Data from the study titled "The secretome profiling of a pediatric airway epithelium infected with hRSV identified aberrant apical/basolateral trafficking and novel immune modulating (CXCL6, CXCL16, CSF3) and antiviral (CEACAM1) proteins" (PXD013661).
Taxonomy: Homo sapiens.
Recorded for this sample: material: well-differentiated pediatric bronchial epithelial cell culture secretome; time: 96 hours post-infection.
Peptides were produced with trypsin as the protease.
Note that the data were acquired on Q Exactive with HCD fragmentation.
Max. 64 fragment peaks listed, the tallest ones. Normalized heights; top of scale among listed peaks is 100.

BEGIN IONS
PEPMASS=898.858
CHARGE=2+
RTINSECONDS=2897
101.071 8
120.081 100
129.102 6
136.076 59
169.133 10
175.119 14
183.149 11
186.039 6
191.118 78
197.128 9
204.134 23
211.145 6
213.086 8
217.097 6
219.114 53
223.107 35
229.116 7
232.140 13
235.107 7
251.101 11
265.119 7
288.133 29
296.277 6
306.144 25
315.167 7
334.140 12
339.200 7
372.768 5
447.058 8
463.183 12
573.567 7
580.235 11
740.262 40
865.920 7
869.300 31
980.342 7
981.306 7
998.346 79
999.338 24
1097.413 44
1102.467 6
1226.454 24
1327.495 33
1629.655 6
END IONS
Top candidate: AFSYTEVEEC[+57.0215]GC[+57.0215]MGR as its M+1 isotope
Estimated probability: 90%
PTMs: carbamidomethylation on C10 and carbamidomethylation on C12; Chemical formula: C73H110N20O27S3; Calculated monoisotopic mass: 1794.7011 Da; Precursor neutral mass: 1795.701 Da (M+1 peak)
Peak assignments:
ion	m/z
immonium F	120.081
immonium Y	136.076
y1	175.119
a2	191.118
internal FS-H2O	217.097
b2	219.114
internal SY-CO	223.107
internal EV	229.116
y2	232.140
internal FS	235.107
internal SY	251.101
internal YT	265.119
b3-H2O	288.133
b3	306.144
y5	580.235
y6	740.262
y7	869.300
y8-H2O	980.342
y8	998.346
y9	1097.413
y10	1226.454
y11	1327.495